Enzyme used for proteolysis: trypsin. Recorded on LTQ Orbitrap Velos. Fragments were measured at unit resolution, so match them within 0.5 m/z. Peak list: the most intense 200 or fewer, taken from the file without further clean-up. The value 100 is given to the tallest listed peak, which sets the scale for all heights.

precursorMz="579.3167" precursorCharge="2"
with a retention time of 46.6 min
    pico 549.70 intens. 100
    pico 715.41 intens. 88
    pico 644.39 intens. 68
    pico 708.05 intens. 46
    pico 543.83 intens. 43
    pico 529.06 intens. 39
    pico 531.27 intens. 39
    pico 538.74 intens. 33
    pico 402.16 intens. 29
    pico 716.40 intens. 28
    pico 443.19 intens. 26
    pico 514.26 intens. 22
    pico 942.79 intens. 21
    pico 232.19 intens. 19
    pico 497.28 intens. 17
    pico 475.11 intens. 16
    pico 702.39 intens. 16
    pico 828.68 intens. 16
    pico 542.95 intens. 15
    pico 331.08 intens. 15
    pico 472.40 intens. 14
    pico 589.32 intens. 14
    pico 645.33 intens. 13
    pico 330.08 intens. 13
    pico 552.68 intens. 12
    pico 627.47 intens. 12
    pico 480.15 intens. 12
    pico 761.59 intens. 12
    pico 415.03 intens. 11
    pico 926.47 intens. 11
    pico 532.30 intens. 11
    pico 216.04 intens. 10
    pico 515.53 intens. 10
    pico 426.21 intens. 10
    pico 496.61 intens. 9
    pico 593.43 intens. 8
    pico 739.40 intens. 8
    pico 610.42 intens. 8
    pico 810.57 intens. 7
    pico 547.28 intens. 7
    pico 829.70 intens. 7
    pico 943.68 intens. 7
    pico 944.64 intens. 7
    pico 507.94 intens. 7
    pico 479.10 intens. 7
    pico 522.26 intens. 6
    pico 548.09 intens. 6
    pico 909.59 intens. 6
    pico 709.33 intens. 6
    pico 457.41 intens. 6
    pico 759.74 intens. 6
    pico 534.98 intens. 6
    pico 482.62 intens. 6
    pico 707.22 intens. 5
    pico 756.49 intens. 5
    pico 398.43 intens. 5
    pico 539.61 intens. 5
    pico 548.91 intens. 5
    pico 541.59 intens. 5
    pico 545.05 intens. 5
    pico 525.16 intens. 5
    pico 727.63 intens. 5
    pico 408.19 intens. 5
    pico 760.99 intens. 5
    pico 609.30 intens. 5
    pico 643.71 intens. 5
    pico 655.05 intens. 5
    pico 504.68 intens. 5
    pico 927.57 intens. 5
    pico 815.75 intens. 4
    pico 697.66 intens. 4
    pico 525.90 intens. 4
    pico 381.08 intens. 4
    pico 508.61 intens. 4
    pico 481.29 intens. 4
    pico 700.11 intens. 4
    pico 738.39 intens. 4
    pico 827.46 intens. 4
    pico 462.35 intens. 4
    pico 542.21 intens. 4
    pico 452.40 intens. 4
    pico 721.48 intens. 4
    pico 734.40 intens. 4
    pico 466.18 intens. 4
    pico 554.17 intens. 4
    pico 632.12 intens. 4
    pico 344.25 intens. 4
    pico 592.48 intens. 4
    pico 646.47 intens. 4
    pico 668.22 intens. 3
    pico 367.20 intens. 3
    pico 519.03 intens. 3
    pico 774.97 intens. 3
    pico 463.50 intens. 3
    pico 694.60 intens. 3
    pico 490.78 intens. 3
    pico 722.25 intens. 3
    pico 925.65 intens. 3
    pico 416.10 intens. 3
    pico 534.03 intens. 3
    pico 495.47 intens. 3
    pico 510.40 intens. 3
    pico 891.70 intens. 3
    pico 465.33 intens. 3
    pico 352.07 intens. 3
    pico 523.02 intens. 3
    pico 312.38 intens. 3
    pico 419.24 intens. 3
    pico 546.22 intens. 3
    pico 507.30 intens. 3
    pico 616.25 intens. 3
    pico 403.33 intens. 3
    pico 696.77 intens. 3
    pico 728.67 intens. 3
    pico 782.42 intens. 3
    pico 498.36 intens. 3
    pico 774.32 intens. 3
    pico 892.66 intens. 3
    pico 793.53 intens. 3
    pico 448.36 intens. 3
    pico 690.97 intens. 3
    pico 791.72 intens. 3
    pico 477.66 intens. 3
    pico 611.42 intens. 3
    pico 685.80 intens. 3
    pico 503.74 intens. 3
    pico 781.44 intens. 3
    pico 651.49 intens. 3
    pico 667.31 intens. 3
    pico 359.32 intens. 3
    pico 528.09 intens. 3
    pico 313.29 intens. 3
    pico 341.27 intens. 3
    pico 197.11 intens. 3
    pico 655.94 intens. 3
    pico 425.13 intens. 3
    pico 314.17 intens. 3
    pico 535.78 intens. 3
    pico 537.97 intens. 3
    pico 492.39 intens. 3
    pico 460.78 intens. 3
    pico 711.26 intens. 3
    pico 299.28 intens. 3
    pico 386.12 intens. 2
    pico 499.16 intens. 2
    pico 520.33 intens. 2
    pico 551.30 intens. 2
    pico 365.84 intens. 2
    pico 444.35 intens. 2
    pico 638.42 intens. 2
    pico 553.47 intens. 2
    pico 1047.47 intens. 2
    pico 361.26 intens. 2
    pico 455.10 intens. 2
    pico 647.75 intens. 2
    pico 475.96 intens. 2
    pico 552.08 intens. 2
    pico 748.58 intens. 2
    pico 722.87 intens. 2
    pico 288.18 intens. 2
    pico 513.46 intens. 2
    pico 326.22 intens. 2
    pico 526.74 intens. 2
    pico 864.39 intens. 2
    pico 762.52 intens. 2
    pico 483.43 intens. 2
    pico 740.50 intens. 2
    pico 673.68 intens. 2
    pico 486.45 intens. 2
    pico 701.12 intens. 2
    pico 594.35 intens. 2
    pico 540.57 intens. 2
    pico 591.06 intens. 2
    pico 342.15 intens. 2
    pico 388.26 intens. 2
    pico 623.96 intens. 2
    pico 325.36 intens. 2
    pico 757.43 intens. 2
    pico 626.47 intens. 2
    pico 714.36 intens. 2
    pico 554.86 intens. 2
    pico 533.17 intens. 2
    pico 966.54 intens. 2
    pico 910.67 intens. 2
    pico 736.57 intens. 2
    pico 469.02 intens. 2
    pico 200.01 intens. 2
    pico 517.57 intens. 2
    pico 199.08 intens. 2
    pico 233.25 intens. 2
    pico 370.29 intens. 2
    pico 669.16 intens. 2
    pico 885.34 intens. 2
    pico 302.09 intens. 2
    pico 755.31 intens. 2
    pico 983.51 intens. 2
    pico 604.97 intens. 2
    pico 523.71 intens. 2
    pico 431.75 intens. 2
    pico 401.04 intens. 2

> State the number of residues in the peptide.
The peptide is 11 residues long.

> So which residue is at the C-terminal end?
Arginine [R].

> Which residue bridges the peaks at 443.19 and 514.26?
Gap of 71.07 observed, consistent with residue mass 71.04 for alanine (A).

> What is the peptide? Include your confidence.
{"TNNLALEAVGR": 0.99}

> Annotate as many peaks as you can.
- 216.04: b2
- 232.19: y2
- 330.08: b3
- 331.08: y3
- 402.16: y4
- 403.33: y4 isotope
- 415.03: y8++ or a4
- 426.21: b4-NH3
- 443.19: b4
- 444.35: b4 isotope
- 497.28: b5-NH3
- 498.36: b5-NH3 isotope
- 514.26: b5
- 529.06: y10++
- 531.27: y5
- 532.30: y5 isotope
- 627.47: b6
- 644.39: y6
- 645.33: y6 isotope
- 715.41: y7
- 716.40: y7 isotope
- 827.46: b8
- 828.68: y8
- 829.70: y8 isotope
- 926.47: b9
- 927.57: b9 isotope
- 983.51: b10

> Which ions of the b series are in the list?
b2, b3, b4, b5, b6, b8, b9 and b10.